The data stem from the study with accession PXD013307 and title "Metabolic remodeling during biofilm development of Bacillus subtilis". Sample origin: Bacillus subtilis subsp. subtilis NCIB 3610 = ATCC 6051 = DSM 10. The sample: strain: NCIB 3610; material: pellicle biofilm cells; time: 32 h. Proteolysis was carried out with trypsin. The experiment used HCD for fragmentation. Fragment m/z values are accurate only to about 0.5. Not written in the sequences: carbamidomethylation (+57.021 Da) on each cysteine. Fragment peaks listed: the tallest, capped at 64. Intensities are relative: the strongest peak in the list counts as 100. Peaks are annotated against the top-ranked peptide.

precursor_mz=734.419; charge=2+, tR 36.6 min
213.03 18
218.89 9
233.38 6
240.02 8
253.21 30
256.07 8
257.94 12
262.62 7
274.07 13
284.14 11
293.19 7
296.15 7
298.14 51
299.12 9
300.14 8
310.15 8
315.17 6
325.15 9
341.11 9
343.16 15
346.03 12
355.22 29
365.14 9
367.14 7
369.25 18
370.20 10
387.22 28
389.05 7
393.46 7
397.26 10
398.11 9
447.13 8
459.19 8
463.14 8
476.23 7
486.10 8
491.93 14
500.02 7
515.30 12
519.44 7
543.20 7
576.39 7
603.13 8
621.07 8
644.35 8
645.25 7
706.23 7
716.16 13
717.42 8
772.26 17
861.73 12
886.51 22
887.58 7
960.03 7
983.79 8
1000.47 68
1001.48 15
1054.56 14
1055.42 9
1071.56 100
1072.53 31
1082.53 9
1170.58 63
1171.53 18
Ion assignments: [(256.07, "y2-H2O"), (274.07, "y2"), (298.14, "b3"), (369.25, "a4 or y3-H2O"), (387.22, "y3"), (397.26, "b4"), (515.30, "y4"), (644.35, "y5"), (772.26, "y6"), (886.51, "y7"), (887.58, "y7 isotope"), (1000.47, "y8"), (1001.48, "y8 isotope"), (1054.56, "y9-NH3"), (1055.42, "y9-NH3 isotope"), (1071.56, "y9"), (1072.53, "y9 isotope"), (1170.58, "y10"), (1171.53, "y10 isotope")]
Best match: LAIVANNQEQLVR (0.99)
Mods: none | Molecular formula: C63H110N20O20 | Calculated mass: 1466.8205 Da | Bonds covered: 9 of 12 | From protein: Polyketide synthase PksM (pksM, P40872) | Location: 4010-4022 | Precursor neutral mass: 1466.823 Da | Order taken from the database: L1-I3, V12-R13